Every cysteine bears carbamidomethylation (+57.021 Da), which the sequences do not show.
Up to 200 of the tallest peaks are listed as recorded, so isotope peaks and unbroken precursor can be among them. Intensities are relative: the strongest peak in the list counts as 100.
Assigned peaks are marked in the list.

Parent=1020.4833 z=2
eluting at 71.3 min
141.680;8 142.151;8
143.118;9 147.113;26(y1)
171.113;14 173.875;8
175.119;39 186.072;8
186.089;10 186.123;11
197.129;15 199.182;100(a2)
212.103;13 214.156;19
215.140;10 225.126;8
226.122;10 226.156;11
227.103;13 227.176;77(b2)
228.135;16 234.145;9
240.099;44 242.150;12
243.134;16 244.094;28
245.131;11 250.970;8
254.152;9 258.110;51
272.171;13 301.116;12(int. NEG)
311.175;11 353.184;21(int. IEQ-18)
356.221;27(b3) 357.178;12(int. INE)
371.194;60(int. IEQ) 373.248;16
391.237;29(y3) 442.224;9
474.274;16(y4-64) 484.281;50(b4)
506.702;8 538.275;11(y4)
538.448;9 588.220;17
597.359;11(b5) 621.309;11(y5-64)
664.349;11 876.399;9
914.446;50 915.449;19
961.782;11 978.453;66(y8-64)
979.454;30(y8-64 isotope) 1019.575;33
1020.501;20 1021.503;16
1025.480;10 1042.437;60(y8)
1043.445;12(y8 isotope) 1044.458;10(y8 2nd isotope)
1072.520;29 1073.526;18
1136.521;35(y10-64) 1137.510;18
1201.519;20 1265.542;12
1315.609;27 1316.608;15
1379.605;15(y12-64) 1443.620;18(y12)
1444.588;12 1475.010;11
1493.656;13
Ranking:
1. IIEQINEGTPEMM[Oxidation]M[Oxidation]PFK (50%)
2. IIEQINEGTPEM[Oxidation]MM[Oxidation]PFK (40%)
Positional isomers that this scan does not fully resolve.
Measured neutral mass: 2038.952 Da

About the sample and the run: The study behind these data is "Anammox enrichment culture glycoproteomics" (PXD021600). Species listed for the study: Candidatus Kuenenia stuttgartensis and Candidatus Brocadia sapporoensis. Sample details: material: enrichment culture biomass. The protein sample was treated with trypsin for digestion. Spectra from Q Exactive, fragmentation method HCD.